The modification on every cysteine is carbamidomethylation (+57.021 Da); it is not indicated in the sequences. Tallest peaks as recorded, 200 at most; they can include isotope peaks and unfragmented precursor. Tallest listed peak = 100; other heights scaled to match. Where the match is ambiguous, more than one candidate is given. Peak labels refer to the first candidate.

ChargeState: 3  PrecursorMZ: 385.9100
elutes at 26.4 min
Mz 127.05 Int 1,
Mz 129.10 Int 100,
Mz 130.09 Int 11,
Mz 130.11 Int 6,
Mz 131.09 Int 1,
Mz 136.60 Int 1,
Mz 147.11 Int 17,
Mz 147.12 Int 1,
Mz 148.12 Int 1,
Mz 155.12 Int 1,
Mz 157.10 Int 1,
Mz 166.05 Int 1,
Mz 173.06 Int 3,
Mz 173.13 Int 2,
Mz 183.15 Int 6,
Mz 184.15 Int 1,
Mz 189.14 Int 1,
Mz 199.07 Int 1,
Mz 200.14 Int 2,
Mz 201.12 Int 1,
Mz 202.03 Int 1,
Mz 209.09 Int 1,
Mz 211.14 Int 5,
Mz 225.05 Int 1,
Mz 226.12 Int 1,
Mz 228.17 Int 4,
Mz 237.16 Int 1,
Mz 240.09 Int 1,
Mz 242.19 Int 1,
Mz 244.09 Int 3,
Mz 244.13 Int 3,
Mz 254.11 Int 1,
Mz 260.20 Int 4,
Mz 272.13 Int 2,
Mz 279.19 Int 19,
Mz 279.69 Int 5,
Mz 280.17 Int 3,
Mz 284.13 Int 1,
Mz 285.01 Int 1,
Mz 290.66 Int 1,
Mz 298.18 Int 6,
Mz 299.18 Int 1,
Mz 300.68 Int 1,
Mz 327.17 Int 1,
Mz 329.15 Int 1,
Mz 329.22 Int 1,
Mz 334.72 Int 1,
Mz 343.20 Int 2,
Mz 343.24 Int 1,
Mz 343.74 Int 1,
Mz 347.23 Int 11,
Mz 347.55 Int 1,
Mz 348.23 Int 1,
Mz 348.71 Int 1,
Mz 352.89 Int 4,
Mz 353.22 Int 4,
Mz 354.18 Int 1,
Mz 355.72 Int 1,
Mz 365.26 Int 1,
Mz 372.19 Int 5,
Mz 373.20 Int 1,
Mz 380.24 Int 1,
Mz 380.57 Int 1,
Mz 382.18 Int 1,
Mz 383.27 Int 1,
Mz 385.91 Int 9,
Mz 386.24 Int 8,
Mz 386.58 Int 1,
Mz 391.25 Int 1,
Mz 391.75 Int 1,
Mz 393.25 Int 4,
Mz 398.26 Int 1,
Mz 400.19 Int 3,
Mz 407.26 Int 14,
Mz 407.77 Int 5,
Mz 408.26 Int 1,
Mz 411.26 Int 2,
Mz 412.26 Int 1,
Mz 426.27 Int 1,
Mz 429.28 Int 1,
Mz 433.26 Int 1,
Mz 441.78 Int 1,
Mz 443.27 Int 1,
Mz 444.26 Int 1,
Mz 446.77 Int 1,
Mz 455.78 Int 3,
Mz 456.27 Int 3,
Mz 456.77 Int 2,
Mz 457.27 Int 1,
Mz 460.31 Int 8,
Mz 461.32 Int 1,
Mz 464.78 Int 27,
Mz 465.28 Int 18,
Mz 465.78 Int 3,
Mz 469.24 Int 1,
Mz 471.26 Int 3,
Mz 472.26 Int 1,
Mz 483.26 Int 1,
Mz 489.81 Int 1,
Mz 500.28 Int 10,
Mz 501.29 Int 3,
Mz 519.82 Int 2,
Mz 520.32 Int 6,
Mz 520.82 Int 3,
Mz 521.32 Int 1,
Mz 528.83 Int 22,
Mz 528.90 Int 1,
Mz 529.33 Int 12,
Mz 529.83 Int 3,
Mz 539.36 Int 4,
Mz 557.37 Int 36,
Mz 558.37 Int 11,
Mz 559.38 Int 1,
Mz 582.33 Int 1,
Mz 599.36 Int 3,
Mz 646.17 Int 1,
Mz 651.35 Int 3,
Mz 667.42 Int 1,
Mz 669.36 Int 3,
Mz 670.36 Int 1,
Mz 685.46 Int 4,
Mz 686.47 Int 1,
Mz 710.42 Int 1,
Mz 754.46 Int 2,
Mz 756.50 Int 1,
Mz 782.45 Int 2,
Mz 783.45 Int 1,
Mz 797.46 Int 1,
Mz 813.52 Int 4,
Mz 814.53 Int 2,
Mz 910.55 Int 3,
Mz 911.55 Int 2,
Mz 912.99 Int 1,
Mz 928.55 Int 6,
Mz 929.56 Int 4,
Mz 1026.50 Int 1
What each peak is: [(147.11, "y1"), (260.20, "y2"), (347.23, "y3"), (460.31, "y4"), (557.37, "y5"), (279.19, "y5^2"), (685.46, "y6"), (343.24, "y6^2"), (756.50, "y7"), (813.52, "y8"), (407.26, "y8^2"), (928.55, "y9"), (464.78, "y9^2"), (528.83, "y10^2"), (352.89, "y10^3"), (228.17, "b2"), (343.20, "b3"), (471.26, "b5"), (599.36, "b6"), (348.71, "b7^2"), (129.10, "y1-H2O"), (130.09, "y1-NH3"), (242.19, "y2-H2O"), (329.22, "y3-H2O"), (539.36, "y5-H2O"), (334.72, "y6-NH3^2"), (455.78, "y9-H2O^2"), (456.27, "y9-NH3^2"), (519.82, "y10-H2O^2"), (520.32, "y10-NH3^2"), (211.14, "b2-NH3"), (582.33, "b6-NH3"), (443.27, "a5"), (380.24, "precursor-NH3^3"), (385.91, "precursor^3"), (173.06, "internal DG"), (173.13, "internal LS-CO"), (200.14, "internal AK"), (201.12, "internal LS"), (244.09, "internal DGA"), (244.13, "internal KD"), (280.17, "internal PLS-H2O"), (298.18, "internal PLS"), (372.19, "internal KDGA"), (411.26, "internal PLSL"), (426.27, "internal KPLS"), (130.11, "y1-H2O iso1"), (131.09, "y1-NH3 iso1"), (148.12, "y1 iso1"), (279.69, "y5^2 iso1"), (299.18, "internal PLS iso1"), (343.74, "y6^2 iso1"), (348.23, "y3 iso1"), (353.22, "y10^3 iso1"), (373.20, "internal KDGA iso1"), (380.57, "precursor-NH3^3 iso1"), (386.24, "precursor^3 iso1"), (386.58, "precursor^3 iso2"), (407.77, "y8^2 iso1"), (412.26, "internal PLSL iso1"), (456.77, "y9-NH3^2 iso1"), (461.32, "y4 iso1"), (465.28, "y9^2 iso1"), (465.78, "y9^2 iso2"), (520.82, "y10-NH3^2 iso1"), (521.32, "y10-NH3^2 iso2"), (529.33, "y10^2 iso1"), (529.83, "y10^2 iso2"), (558.37, "y5 iso1"), (559.38, "y5 iso2"), (929.56, "y9 iso1")]
Ranked matches:
  VKDGAKPLSLK - very strong
Elemental formula: C52H94N14O15
Precursor error: +5.1 ppm
Protein match: Zinc finger C3H1 domain-containing protein (ZFC3H1, O60293)
Residues: 320-330
Organism: Homo sapiens
Order not fixed by the main ion series: none

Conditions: Biological source: Homo sapiens. enzyme=trypsin. The experiment used HCD for fragmentation.